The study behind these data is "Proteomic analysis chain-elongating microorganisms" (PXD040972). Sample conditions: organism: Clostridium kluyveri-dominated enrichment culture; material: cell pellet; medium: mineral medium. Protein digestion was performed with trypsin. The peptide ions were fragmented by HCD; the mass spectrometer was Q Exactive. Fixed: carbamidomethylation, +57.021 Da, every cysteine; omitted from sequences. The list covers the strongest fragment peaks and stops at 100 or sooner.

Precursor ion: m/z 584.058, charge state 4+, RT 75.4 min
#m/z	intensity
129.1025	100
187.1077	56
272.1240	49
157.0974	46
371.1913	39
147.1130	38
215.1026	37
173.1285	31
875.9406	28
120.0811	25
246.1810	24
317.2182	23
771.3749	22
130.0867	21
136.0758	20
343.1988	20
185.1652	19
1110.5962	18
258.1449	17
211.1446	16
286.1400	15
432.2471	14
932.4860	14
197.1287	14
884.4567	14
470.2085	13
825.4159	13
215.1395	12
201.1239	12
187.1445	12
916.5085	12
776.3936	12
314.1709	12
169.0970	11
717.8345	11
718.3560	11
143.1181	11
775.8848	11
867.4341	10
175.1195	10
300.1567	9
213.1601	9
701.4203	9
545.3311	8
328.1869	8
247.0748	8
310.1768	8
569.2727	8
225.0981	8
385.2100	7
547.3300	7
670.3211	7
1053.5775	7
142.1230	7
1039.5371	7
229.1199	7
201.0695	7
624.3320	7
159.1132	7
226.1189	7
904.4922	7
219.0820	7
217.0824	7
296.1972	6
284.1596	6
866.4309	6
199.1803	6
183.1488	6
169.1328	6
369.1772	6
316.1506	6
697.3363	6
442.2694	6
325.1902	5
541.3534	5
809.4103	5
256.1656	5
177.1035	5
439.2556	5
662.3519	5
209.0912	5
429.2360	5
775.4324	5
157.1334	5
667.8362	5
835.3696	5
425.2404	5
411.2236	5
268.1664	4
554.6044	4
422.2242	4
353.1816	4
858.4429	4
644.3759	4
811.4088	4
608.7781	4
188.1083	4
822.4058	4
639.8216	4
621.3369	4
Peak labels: 147.1130 [y1 +K], 246.1810 [y2 +V], 317.2182 [y3 +A], 159.1132 [y3++], 432.2471 [y4 +D], 545.3311 [y5 +L], 701.4203 [y7 +GV], 916.5085 [y9 +SQ], 1053.5775 [y10 +H], 1110.5962 [y11 +G], 624.3320 [y12++ +H], 667.8362 [y13++ +S], 718.3560 [y14++ +T], 775.8848 [y15++ +D], 825.4159 [y16++ +V], 875.9406 [y17++ +T], 932.4860 [y18++ +I], 1039.5371 [y20++ +DV], 157.0974 [b2 +VG], 256.1656 [b3 +V], 371.1913 [b4 +D], 130.0867 [y1-NH3], 867.4341 [y17-NH3++], 353.1816 [b4-H2O], 129.1025 [a2], 343.1988 [a4], 272.1240 [GVD internal], 286.1400 [DAV internal], 300.1567 [LDA internal], 314.1709 [VDV internal], 316.1506 [TVD internal], 328.1869 [DVI internal], 385.2100 [GVLD internal], 429.2360 [DVIT internal], 776.3936 [y15++ isotope]
Peptide call: VGVDVITVDTSHGHSQGVLDAVK, high
Calculated mass: 2332.2023 Da
Matched intensity: 50%
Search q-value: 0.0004